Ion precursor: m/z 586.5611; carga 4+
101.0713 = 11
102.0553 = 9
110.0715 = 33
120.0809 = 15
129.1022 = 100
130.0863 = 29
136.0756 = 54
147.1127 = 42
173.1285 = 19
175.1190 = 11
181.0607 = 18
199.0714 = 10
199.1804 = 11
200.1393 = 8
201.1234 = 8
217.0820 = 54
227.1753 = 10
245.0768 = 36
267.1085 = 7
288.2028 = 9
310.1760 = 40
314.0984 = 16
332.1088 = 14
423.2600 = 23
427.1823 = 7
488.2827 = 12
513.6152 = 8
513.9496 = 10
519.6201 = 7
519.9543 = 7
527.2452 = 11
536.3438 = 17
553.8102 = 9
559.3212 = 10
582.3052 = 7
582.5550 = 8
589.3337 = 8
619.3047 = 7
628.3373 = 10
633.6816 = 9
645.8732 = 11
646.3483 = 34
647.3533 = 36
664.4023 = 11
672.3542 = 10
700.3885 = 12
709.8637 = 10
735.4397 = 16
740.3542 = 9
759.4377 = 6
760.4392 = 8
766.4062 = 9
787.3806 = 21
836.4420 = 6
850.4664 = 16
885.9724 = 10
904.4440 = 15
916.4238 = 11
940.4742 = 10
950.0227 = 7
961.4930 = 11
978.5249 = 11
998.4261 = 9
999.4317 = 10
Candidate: DESLKVDEHLAKQDAQILYK
Confidence: 99%
Modified residues: none
Elemental formula: C103H167N27O35
Mass error: +1.5 ppm
Backbone bonds with an ion: 18 of 19
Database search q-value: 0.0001
Protein: Annexin A3 (ANXA3, P12429)
Protein positions: 165-184
Species: Homo sapiens
Measured neutral mass: 2342.215 Da
Identified fragments:
129.1022  y1-H2O
136.0756  Y immonium
217.0820  a2
147.1127  y1
310.1760  y2
245.0768  b2
110.0715  H immonium
130.0863  y1-NH3
423.2600  y3
787.3806  b7
173.1285  internal SL-CO
536.3438  y4
314.0984  b3-H2O
850.4664  y7
735.4397  y6
904.4440  b16^2
332.1088  b3
700.3885  y18^3
664.4023  y5
527.2452  b9^2
978.5249  y8
101.0713  Q immonium
645.8732  y11^2
916.4238  b8
961.4930  y8-NH3
199.1804  internal IL-CO
885.9724  y15^2
227.1753  internal IL
672.3542  b6
633.6816  y16^3
553.8102  y9^2
102.0553  E immonium
582.5550  prec-NH3^4 isotope
200.1393  internal AK
589.3337  y10^2
201.1234  internal SL
427.1823  b4-H2O
267.1085  internal EH
619.3047  b11^2
519.9543  y13^3 isotope
582.3052  prec-NH3^4
950.0227  y16^2
519.6201  y13^3
836.4420  y14^2

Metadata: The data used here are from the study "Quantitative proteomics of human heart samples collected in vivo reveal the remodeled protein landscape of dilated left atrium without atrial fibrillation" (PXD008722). Source organism: Homo sapiens. The sample: material: right atrium biopsy; clinical group: mitral valve regurgitation; fraction: 6. Digestion was done with trypsin. Mass spectrometer: Q Exactive. Fragmentation method: HCD.